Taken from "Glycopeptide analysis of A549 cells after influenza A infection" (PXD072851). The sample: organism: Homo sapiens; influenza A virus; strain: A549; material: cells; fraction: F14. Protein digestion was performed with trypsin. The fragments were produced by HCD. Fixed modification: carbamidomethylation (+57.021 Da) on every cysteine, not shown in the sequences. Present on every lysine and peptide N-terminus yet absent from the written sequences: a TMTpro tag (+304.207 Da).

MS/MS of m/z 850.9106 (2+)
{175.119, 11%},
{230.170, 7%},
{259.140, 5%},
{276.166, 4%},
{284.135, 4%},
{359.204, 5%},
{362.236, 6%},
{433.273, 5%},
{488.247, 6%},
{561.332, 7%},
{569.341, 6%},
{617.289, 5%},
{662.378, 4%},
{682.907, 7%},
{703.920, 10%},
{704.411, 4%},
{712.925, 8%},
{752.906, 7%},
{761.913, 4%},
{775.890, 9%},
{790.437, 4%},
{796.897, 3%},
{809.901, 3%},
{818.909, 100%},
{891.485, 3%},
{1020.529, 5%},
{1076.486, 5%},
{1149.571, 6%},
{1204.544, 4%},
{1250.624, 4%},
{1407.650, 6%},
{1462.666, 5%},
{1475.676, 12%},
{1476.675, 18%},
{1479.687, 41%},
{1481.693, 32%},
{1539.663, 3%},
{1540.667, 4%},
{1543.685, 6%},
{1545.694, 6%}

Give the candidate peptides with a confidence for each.
1) GAQTQTEEEM[+15.9949]TR, very strong

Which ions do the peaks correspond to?
175.119: y1
259.140: y2-NH3
276.166: y2
359.204: y3-CH4SO
362.236: b1
433.273: b2
488.247: y4-CH4SO
561.332: b3
617.289: y5-CH4SO
662.378: b4
790.437: b5
818.909: parent-CH4SO 2+
891.485: b6
1020.529: b7
1076.486: y9-CH4SO
1149.571: b8
1204.544: y10-CH4SO
1407.650: b10-H2O